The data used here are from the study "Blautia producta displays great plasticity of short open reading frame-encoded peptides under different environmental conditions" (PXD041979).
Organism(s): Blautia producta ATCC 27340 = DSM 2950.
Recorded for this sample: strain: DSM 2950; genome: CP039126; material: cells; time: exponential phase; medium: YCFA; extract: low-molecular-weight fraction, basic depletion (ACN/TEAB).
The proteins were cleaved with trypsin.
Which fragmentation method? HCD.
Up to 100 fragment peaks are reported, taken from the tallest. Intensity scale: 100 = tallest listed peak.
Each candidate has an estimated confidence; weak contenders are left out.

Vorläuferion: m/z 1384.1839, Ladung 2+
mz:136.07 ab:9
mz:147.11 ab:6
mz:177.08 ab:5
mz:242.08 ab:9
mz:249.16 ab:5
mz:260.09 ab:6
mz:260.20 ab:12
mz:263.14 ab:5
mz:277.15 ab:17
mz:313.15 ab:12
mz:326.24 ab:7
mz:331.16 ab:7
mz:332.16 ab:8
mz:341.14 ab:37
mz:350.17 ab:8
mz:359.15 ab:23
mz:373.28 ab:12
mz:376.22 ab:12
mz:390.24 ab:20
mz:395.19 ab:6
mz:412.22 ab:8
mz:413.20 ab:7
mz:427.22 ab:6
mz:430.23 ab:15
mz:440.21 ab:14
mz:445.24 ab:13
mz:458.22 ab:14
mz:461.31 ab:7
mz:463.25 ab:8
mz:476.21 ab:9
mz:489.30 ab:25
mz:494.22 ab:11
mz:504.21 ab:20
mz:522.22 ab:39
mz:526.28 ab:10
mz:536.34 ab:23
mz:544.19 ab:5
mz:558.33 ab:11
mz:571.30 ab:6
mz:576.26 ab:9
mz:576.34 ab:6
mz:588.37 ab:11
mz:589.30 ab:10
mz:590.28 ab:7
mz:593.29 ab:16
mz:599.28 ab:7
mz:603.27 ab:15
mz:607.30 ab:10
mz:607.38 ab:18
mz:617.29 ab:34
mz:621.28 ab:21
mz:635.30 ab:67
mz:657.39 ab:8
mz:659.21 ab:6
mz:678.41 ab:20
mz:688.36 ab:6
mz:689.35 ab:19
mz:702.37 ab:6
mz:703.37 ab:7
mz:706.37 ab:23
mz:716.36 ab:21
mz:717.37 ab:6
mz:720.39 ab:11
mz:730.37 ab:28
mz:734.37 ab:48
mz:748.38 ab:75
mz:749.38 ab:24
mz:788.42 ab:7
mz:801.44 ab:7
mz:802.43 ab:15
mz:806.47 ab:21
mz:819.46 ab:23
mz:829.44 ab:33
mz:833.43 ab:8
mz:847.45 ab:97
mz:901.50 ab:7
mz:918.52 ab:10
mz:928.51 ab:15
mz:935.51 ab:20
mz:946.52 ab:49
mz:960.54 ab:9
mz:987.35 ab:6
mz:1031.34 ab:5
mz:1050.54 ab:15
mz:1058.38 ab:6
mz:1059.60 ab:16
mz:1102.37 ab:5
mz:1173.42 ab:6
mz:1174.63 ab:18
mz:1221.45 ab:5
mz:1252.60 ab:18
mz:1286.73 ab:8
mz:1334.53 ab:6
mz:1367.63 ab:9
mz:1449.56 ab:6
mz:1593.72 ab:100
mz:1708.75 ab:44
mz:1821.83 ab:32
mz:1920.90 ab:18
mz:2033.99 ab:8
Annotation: y15 1593.72; b8 847.45; b9 946.52; b7 734.37; y16 1708.75; b4-H2O 341.14; b8-H2O 829.44; y17 1821.83; int VYLL 489.30; b4 359.15; a7 706.37; y4 536.34; a8 819.46; b6 621.28; b7-H2O 716.36; y8 806.47; y9 935.51; y6 678.41; int YLL 390.24; b11 1174.63; y5 607.38; y18 1920.90; y12 1252.60; int YL 277.15; a6 593.29; b10 1059.60; a5 430.23; b9-H2O 928.51; y10 1050.54; b6-H2O 603.27; b5 458.22; b5-H2O 440.21; y3 373.28; y2 260.20; int VYL 376.22; a9 918.52; imm Y 136.07; int N(+0.98)GS-H2O 242.08; y13 1367.63; int SVYL 463.25; int SVY 350.17; int SVY-H2O 332.16; y19 2033.99; int LLV 326.24; a4 331.16; y1 147.11; int PEDSDD 659.21; int N(+0.98)GS 260.09; int YL-CO 249.16; int VY 263.14; int PEDSD 544.19
Candidate: VN(+0.98)GSVYLLVIDPEDSDDEGAAAYILK (probable, 95%)
Precursor error: +1.6 ppm
Matched intensity: 62%
Cleavages seen: 19 of 25
From protein: DUF1292 domain-containing protein (GXM18_20590, A0ABX6JC28)